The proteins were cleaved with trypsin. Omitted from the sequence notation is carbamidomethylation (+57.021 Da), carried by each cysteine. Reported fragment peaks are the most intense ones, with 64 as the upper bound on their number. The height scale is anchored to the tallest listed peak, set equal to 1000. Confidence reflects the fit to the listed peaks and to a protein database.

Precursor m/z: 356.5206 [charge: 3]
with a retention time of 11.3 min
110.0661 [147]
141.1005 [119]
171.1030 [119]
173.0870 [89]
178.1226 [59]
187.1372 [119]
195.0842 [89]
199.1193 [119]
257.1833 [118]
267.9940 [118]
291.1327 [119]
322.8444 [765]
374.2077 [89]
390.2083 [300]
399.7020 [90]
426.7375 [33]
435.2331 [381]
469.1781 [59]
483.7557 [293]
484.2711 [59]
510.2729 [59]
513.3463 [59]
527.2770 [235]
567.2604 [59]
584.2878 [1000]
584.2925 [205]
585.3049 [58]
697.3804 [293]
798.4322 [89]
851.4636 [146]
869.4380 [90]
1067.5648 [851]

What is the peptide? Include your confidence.
TPATLGHNTR
Probability: 99%

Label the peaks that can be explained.
390.2083 y3+, 527.2770 y4+, 584.2878 y5+, 697.3804 y6+, 798.4322 y7+, 399.7020 y7++, 869.4380 y8+, 435.2331 y8++, 483.7557 y9++, 322.8444 y9+++, 484.2711 b5+, 567.2604 y5-NH3+, 851.4636 y8-H2O+, 1067.5648 precursor+, 195.0842 internal GH